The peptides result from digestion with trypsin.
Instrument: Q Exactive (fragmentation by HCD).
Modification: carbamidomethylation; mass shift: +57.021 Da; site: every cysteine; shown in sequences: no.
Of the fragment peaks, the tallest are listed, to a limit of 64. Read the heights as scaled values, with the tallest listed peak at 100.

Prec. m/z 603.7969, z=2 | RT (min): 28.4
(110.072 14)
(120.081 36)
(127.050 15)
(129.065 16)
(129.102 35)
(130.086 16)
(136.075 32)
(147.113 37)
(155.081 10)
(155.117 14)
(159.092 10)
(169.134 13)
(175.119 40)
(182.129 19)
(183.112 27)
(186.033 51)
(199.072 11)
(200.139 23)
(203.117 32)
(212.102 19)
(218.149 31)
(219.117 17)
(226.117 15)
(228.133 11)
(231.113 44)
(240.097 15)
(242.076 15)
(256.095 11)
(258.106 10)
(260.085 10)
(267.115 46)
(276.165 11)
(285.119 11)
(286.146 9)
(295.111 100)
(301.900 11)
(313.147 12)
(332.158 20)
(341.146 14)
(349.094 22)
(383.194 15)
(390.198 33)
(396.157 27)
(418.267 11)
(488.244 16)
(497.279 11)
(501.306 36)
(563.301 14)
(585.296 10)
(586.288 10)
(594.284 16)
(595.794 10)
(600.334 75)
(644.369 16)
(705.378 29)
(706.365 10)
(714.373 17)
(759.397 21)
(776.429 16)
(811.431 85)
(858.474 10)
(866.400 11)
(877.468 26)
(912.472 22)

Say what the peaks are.
b2 at 295.111; y8 at 811.431; y6 at 600.334; a2 at 267.115; b2-CH4SO at 231.113; y1 at 147.113; immonium F at 120.081; y1-H2O at 129.102; y4 at 390.198; y2 at 218.149; b3 at 396.157; y2-H2O at 200.139; y9 at 912.472; b3-CH4SO at 332.158; y7 at 714.373; int(PNPIGD) at 594.284; y1-NH3 at 130.086; int(PIGD) at 383.194; int(TPN) at 313.147

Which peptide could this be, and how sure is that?
M[Oxidation]FTPNPIGDAK (confidence 99%)

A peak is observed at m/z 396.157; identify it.
Peak at m/z 396.157, assigned b3: the first 3 residues (MFT), charge 1+.

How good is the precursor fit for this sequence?
The error is +3.5 ppm, given a calculated m/z of 603.7948.